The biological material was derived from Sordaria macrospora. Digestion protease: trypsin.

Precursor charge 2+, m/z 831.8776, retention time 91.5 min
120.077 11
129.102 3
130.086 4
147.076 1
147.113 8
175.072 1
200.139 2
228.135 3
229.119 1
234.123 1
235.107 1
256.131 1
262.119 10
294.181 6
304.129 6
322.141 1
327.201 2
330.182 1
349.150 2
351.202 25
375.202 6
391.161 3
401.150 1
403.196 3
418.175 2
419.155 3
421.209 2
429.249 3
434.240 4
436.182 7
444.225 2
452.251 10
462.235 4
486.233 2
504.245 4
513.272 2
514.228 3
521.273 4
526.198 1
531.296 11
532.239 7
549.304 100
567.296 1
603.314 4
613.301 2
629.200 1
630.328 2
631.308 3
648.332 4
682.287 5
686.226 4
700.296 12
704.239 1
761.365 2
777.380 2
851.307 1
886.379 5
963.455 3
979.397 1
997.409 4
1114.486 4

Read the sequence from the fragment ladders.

Charge 2+ and m/z 831.8776 put the neutral mass of the precursor at 1661.741 Da.

y series, C-terminal end first, starting from the mass of water plus a proton (19.018):
y1 147.113: +128.095 = K
y2 294.181: +147.068 = F
y3 351.202: +57.021 = G
y4 452.251: +101.049 = T
y5 549.304: +97.053 = P
y6 700.296: +150.992 = C(+47.98)
y7 886.379: +186.083 = W
y9 1114.486: +228.107 = a mass that would fit D + L/I, or E + V, or M + P
Final y -> MH+: 548.26 = an unresolved gap

Reading the b ions from the N-terminus, with a proton (1.007) as the start:
b2 175.072: +174.065 = perhaps S + S
b3 322.141: +147.069 = F
b4 436.182: +114.041 = N
b6 648.332: +212.150 = a mass that would fit L/I + V
b7 777.380: +129.048 = E
b8 963.455: +186.075 = W

From b 436.182, y 1114.486 and the neutral mass: 113.09 = L/I
From b 648.332, y 1114.486 and the neutral mass: 99.06 = V

These steps get as far as <gap 174.065>FNLVEWC[Trioxidation]PTGFK, leaving the gaps open. L is written for L/I.

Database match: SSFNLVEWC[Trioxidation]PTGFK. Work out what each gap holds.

SS weighs 174.064, for the gap of 174.065.
Calculated mass 1661.740 Da; observed 1661.741 Da.

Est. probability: 0.90
Peak labels: y1 (147.113) | y2 (294.181) | y3 (351.202) | y4 (452.251) | y5 (549.304) | y6 (700.296) | y7 (886.379) | y9 (1114.486) | b2 (175.072) | b3 (322.141) | b4 (436.182) | b6 (648.332) | b7 (777.380) | b8 (963.455) | y1-H2O (129.102) | y1-NH3 (130.086) | y4-H2O (434.240) | y5-H2O (531.296) | y6-H2O (682.287) | y8-H2O (997.409) | b3-H2O (304.129) | b4-H2O (418.175) | b4-NH3 (419.155) | b5-NH3 (532.239) | b6-H2O (630.328) | b6-NH3 (631.308) | a2 (147.076) | NL-CO internal (200.139) | NL internal (228.135) | VE internal (229.119) | FN-CO internal (234.123) | SF internal (235.107) | PTG internal (256.131) | FN internal (262.119) | NLV internal (327.201) | SFN internal (349.150) | FNL internal (375.202) | PTGF internal (403.196) | SFNL internal (462.235)